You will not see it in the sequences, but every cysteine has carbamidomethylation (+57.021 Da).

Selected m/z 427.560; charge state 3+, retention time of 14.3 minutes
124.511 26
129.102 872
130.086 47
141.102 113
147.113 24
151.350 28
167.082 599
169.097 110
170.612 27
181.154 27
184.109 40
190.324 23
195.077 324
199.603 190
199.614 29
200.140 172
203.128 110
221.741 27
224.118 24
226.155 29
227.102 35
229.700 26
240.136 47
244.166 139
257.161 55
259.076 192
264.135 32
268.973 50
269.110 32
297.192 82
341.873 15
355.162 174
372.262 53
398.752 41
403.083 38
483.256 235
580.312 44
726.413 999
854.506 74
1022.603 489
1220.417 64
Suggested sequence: [-17.0265]-QM[+15.9949]PAKPEQKPK (99%)
Modified residues: cyclisation to pyroglutamate on the N-terminus and oxidation on M2 | Bonds covered: 6 of 10 | Protein: GerMN domain-containing protein (TPHV1_150047, A0A0B7GW23) | Measured neutral mass: 1279.658 Da | Order not fixed by the main ion series: Q1-M2, P3-A4, P6-Q8
Peak labels: y1-H2O (129.10); y1-NH3 (130.09); y1 (147.11); b2-CH4SO (195.08); y2-H2O (226.16); y2 (244.17); b2 (259.08); int PAK (297.19); int PEQ (355.16); y3 (372.26); int KPEQ (483.26); int PEQKP (580.31); y6 (726.41); y7 (854.51); y9 (1022.60)

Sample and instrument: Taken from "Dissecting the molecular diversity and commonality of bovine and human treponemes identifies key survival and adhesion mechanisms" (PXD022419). Sample conditions: organism: Treponema phagedenis; material: cell pellet. Protease used: trypsin. Tandem mass spectra were obtained on Q Exactive.